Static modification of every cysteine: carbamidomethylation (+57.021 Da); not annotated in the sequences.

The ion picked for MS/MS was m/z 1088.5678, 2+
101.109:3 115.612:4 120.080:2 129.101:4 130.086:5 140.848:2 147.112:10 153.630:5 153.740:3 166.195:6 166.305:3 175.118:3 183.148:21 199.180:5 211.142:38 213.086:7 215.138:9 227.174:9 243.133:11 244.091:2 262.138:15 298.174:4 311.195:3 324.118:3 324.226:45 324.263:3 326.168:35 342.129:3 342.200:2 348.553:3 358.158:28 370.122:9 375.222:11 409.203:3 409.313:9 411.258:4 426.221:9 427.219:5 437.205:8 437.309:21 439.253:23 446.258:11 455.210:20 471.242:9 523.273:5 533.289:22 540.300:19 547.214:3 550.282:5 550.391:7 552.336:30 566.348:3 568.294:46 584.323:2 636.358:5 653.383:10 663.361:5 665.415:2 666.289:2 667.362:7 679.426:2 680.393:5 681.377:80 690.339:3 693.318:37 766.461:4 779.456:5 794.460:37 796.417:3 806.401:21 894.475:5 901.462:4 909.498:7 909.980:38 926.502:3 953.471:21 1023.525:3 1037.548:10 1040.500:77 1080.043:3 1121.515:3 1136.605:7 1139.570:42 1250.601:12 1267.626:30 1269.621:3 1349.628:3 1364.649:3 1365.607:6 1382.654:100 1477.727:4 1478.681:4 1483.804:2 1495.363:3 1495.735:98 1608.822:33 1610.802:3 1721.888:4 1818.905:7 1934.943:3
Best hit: LEDPLLLDQVSFLCSALDK, high
Elemental formula: C97H158N22O32S
Theoretical neutral mass: 2175.1133 Da
Intensity explained: 86%
Cleavages seen: 17 of 18
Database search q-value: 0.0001
Organism: Marchantia polymorpha
Measured neutral mass: 2175.121 Da
Order taken from the database: L1-E2
Annotated peaks: y1 = 147.11, y2 = 262.14, y3 = 375.22, y4 = 446.26, y5 = 533.29, y6 = 693.32, y7 = 806.40, y8 = 953.47, y9 = 1040.50, y10 = 1139.57, y11 = 1267.63, y12 = 1382.65, y13 = 1495.74, y14 = 1608.82, y15 = 1721.89, y16++ = 909.98, b2 = 243.13, b3 = 358.16, b4 = 455.21, b5 = 568.29, b6 = 681.38, b7 = 794.46, b9 = 1037.55, b10 = 1136.61, b13 = 1483.80, y1-H2O = 129.10, y1-NH3 = 130.09, y11-NH3 = 1250.60, y12-H2O = 1364.65, y13-H2O = 1477.73, y16-NH3++ = 901.46, b4-H2O = 437.21, b5-H2O = 550.28, b6-H2O = 663.36, a2 = 215.14, a4 = 427.22, a5 = 540.30, a6 = 653.38, a7 = 766.46, parent-NH3++ = 1080.04, PL-CO internal = 183.15, LL-CO internal = 199.18, PL internal = 211.14, DP internal = 213.09, LL internal = 227.17, DQ internal = 244.09, EDP-H2O internal = 324.12, PLL internal = 324.23, DPL internal = 326.17, EDP internal = 342.13, LLD internal = 342.20, PLLL internal = 437.31, DPLL internal = 439.25, PLLLD internal = 552.34, PLLLDQ internal = 680.39, immonium F = 120.08

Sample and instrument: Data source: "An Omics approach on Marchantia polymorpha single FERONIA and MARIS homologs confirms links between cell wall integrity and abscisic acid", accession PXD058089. Derived from Marchantia polymorpha. The sample: run type: fraction series; material: thallus with rhizoids; pooled conditions: Tak-1, Tak-2, Mpfer-1, Mpmri-1; extract: strong cation exchange fractionation; fraction: SCX fraction 7. Enzyme used for proteolysis: trypsin. MS instrument: Q Exactive Plus | fragmentation: HCD.